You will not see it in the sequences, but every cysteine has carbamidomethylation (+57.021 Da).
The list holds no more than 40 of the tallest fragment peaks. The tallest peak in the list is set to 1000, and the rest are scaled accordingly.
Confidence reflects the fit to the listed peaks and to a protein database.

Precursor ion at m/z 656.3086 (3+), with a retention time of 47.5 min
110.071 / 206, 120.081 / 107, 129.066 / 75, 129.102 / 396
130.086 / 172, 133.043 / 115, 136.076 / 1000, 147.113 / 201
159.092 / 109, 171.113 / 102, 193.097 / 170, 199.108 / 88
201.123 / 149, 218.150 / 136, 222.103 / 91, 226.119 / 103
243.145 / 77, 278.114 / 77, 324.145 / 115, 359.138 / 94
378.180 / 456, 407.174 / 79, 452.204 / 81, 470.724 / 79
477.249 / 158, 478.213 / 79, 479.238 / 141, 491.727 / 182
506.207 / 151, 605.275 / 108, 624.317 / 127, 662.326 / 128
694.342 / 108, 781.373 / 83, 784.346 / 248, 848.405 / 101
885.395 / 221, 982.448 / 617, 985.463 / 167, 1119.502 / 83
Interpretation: AGYNKQWHPTCFVCAK (99%)
Error: +3.1 ppm
Intensity explained: 90%
Cleavages seen: 12 of 15
From protein: LIM and cysteine-rich domains protein 1 (LMCD1, Q9NZU5)
Position in protein: 262-277
Order not shown by the fragments: A1-G2, Y3-N4, K5-Q6
Fragment matches: [(136.076, "immonium Y"), (982.448, "y8"), (378.180, "y3"), (129.102, "y1-18"), (784.346, "y6"), (885.395, "y7"), (110.071, "immonium H"), (147.113, "y1"), (491.727, "y8^2"), (130.086, "y1-17"), (985.463, "b8"), (477.249, "y4"), (506.207, "int(PTCF)"), (201.123, "y2-17"), (218.150, "y2"), (662.326, "b6"), (624.317, "y5"), (133.043, "immonium C(cam)"), (324.145, "int(WH)"), (159.092, "immonium W"), (605.275, "int(PTCFV)"), (120.081, "immonium F"), (171.113, "int(PT-28)"), (848.405, "b7"), (359.138, "int(PTC)"), (199.108, "int(PT)"), (1119.502, "y9"), (781.373, "y12^2"), (452.204, "int(QWH)"), (407.174, "int(CFV)"), (478.213, "int(FVCA)"), (243.145, "int(NK)"), (278.114, "int(YN)"), (129.066, "b2")]

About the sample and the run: In terms of species, the sample is from Homo sapiens. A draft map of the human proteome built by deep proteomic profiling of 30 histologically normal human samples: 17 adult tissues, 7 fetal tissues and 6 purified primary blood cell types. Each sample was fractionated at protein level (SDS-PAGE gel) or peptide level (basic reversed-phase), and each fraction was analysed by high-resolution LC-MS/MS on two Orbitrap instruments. Recorded for this sample: clinical group: histologically normal; time: adult; material: gallbladder; extract: basic reversed-phase peptide fractionation; method: basic reversed-phase fractionation, LTQ Orbitrap Elite; fraction: 18. Enzymatic digestion was performed using trypsin. Fragmentation by HCD.